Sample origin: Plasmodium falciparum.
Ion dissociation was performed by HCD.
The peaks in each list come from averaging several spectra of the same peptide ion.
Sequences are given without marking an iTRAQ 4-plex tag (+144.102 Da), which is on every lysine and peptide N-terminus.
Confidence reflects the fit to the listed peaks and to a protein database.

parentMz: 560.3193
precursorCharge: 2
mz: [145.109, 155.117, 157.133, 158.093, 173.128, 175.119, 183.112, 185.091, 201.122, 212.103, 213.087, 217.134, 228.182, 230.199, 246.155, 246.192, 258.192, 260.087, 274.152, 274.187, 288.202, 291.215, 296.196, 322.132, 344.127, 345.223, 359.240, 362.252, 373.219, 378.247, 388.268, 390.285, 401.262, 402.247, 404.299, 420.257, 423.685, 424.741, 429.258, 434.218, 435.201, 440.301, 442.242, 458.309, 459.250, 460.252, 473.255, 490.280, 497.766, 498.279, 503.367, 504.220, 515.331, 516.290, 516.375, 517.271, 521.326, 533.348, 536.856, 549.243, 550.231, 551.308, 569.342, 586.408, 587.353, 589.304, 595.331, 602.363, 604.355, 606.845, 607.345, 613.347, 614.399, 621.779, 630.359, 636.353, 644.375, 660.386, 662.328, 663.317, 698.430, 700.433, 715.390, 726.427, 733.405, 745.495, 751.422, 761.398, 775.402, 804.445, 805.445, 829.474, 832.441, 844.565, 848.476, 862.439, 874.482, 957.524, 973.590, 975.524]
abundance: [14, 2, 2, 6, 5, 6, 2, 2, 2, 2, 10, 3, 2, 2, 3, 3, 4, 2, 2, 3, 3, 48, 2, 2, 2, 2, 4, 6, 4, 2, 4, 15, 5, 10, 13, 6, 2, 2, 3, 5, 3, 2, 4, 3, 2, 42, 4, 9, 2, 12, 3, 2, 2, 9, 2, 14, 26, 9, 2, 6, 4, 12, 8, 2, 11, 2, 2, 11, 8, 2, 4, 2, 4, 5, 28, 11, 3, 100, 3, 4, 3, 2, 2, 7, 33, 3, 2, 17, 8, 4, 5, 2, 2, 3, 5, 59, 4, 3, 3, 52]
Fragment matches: 175.12 y1+; 246.16 y2+; 359.24 y3+; 490.28 y4+; 660.39 y6+; 862.44 y8+; 258.19 b1+; 345.22 b2+; 460.25 b3+; 517.27 b4+; 630.36 b5+; 761.40 b6+; 874.48 b7+; 158.09 y1-NH3+; 473.26 y4-NH3+; 442.24 b3-H2O+; 230.20 a1+; 602.36 a5+; 733.41 a6+; 551.31 p-H2O++; 260.09 int SDG; 429.26 int IMIA; 145.11 intact tag
Potential peptides:
* LSDGIMIAR (0.99)
Modifications: only the fixed ones
Intensity explained: 47%
Backbone bonds with an ion: 8 of 8
Order taken from the database: none